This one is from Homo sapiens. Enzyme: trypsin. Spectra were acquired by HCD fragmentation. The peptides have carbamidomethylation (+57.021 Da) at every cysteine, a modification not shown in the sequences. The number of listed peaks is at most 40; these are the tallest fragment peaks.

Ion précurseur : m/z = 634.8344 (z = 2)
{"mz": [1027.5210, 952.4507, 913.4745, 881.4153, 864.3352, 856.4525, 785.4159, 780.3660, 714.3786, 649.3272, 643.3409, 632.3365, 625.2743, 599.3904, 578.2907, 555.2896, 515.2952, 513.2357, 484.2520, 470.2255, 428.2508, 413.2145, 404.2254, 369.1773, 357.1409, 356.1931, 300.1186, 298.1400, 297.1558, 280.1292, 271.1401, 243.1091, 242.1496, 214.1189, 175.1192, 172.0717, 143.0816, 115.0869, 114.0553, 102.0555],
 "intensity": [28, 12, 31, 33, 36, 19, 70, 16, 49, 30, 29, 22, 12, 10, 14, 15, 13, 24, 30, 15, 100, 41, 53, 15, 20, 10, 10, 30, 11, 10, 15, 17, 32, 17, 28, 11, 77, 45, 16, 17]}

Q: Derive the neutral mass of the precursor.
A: The expression (m/z − 1.00728) × 2 evaluates to 1267.654 Da.

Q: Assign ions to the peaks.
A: 115.0869 [a1], 143.0816 [b1], 172.0717 [internal NG], 214.1189 [internal VN], 242.1496 [b2], 243.1091 [internal NGA], 271.1401 [internal VNG], 356.1931 [b3], 413.2145 [b4], 428.2508 [y4], 484.2520 [b5], 555.2896 [b6], 643.3409 [y6], 714.3786 [y7], 785.4159 [y8], 856.4525 [y9], 913.4745 [y10], 1027.5210 [y11]

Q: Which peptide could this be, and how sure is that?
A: [Carbamyl]-VVNGAAASQPPSK
Probability correct: 99%

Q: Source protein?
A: Splicing factor 3B subunit 1 (SF3B1, O75533), residues 183 to 195.